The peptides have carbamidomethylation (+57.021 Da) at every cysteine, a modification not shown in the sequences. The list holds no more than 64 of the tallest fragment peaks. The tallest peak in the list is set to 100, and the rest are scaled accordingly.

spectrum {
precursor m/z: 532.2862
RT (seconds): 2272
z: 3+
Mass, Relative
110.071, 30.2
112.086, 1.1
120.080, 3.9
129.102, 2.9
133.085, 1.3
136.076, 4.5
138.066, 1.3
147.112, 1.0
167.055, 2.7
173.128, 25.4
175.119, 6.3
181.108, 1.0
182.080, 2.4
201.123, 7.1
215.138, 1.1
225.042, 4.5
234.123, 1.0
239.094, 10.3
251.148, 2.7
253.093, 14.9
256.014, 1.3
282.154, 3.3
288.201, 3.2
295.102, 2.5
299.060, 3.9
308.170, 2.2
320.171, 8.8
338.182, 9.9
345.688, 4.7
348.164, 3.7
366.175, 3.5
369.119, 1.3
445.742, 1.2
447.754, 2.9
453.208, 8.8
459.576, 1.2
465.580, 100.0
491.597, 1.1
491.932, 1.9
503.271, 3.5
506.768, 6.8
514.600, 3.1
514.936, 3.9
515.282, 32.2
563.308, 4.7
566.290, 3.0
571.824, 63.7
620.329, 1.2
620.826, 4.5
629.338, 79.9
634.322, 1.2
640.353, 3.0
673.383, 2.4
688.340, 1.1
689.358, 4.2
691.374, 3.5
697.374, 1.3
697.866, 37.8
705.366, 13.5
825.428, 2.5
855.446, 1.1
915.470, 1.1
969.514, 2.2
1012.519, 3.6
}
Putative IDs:
  SLHDLPARPTAFNR - good, 90%
Modifications: none; Chemical formula: C70H111N23O20; Monoisotopic mass: 1593.8376 Da; Explained intensity: 84%; Bonds covered: 7 of 13; Observed mass: 1593.837 Da; Residues the ladder does not order: P6-R8, P9-N13
Fragment assignments: y1 = 175.119; y6 = 705.366; y9++ = 515.282; y10++ = 571.824; y11++ = 629.338; y12++ = 697.866; y12+++ = 465.580; y13+++ = 503.271; b2 = 201.123; b3 = 338.182; b4 = 453.208; b5 = 566.290; b8++ = 445.742; y6-NH3 = 688.340; y8-NH3 = 915.470; y9-NH3++ = 506.768; y10-NH3++ = 563.308; y11-H2O++ = 620.329; y11-NH3++ = 620.826; y12-NH3++ = 689.358; b3-H2O = 320.171; a2 = 173.128; int LH = 251.148; int HD = 253.093; int LHD = 366.175; imm H = 110.071; imm R-NH3 = 112.086; imm F = 120.080

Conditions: The analysed material came from Homo sapiens. Fragmentation type: HCD.